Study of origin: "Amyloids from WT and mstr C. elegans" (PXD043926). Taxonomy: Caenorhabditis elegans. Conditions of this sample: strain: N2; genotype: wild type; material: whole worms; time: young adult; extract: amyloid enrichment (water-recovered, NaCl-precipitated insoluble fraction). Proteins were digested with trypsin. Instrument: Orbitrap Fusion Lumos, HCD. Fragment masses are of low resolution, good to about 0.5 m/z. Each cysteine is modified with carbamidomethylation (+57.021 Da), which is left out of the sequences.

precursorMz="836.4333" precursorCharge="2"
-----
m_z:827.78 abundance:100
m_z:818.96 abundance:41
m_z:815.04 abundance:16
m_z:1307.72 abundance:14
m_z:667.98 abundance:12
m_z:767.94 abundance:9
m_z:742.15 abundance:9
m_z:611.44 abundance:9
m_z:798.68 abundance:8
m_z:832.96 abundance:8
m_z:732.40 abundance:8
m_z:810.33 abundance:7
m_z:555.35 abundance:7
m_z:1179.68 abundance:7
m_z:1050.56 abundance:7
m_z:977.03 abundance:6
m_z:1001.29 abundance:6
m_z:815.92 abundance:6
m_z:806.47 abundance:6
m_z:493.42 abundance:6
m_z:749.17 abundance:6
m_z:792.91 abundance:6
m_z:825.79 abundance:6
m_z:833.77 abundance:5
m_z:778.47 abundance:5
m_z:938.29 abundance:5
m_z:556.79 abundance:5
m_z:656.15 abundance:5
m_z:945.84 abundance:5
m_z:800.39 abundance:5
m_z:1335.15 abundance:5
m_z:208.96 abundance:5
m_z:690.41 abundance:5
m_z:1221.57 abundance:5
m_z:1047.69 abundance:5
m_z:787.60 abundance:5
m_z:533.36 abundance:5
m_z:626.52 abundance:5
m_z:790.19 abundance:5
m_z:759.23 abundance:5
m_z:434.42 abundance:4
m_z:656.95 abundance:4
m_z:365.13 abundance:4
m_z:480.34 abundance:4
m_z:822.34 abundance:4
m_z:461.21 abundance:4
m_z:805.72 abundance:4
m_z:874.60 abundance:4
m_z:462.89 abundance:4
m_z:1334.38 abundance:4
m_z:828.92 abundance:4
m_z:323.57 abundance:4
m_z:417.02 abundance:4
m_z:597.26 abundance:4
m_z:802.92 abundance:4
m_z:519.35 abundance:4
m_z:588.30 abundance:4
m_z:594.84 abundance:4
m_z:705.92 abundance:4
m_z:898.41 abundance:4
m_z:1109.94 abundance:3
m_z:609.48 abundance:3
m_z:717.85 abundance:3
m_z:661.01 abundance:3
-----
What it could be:
1. HARKESYSVYIYR, probability 99%
Formula: C76H114N22O21
Calculated monoisotopic mass: 1670.8529 Da
Bonds covered: 7 of 12
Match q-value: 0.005
Residues the ladder does not order: A2-R3, S6-Y7, S8-Y10, Y12-R13
Peak assignments:
b3 365.13
b4 493.42
b10 2+ 611.44
b11 2+ 667.98
y12 2+ 767.94
y6 800.39
precursor-H2O 2+ 827.78
y8 1050.56
y9 1179.68
b10 1221.57
y10 1307.72